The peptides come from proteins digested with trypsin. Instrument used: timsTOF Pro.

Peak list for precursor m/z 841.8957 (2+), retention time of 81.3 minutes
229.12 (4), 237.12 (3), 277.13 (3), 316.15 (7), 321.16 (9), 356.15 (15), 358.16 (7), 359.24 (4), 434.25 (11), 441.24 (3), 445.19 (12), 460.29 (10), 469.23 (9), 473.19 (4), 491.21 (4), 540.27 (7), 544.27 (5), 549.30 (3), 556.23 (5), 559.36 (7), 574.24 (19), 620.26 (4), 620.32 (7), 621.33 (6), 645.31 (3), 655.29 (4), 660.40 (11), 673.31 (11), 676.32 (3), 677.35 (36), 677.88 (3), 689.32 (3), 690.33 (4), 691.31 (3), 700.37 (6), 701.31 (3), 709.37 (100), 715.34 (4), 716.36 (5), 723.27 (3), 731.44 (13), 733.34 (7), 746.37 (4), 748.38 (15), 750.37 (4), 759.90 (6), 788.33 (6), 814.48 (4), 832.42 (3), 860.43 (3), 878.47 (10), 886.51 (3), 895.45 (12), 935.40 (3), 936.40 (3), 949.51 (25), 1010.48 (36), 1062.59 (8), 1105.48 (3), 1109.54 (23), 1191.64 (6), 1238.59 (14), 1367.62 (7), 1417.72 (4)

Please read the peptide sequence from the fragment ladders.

Given a precursor m/z of 841.8957 and a charge of 2+, the neutral mass equals 1681.777 Da.

We read the y series from the C-terminus, starting from water plus a proton (19.018):
y2 321.16: +302.14 = tentatively C(+71.04) + K, order unknown
y3 434.25: +113.09 = L/I
y4 620.32: +186.07 = W
y5 677.35: +57.03 = G
y6 748.38: +71.03 = A
y7 895.45: +147.07 = F
y8 1010.48: +115.03 = D
y9 1109.54: +99.06 = V
y10 1238.59: +129.05 = E
y11 1367.62: +129.03 = E
From the last y ion to the intact peptide (MH+): 315.16 = an open gap

b ladder, starting at 1.007 for a proton, read from the N-terminus:
b ion 316.15: +315.14 = an open gap
b ion 445.19: +129.04 = E
b ion 574.24: +129.05 = E
b ion 673.31: +99.07 = V
b ion 788.33: +115.02 = D
b ion 935.40: +147.07 = F

The steps fix <315.14>EEVDFAGWL<302.14>, where a mass stands for residues that they leave open. L = Leu or Ile.

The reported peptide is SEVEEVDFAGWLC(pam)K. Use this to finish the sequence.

315.14 Da is SEV, whose residues add up to 315.143.
302.14 Da is C(pam)K, whose residues add up to 302.141.
Calculated mass 1681.766 Da; observed 1681.777 Da.

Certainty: 99%
Peaks accounted for: 316.15 is b3, 321.16 is y2, 358.16 is EVE internal, 434.25 is y3, 445.19 is b4, 473.19 is EEVD internal, 556.23 is b5-H2O, 574.24 is b5, 620.32 is y4, 645.31 is a6, 655.29 is b6-H2O, 673.31 is b6, 677.35 is y5, 748.38 is y6, 788.33 is b7, 895.45 is y7, 935.40 is b8, 936.40 is b8 isotope, 1010.48 is y8, 1109.54 is y9, 1238.59 is y10, 1367.62 is y11
Another precursor seems to contribute: YTPEEIAM(ox)ATVTALR [z=2] - 359.24 is y3, 460.29 is y4, 491.21 is b4, 559.36 is y5, 620.26 is b5, 660.40 is y6, 731.44 is y7, 733.34 is b6, 878.47 is y8, 949.51 is y9, 1062.59 is y10, 1191.64 is y11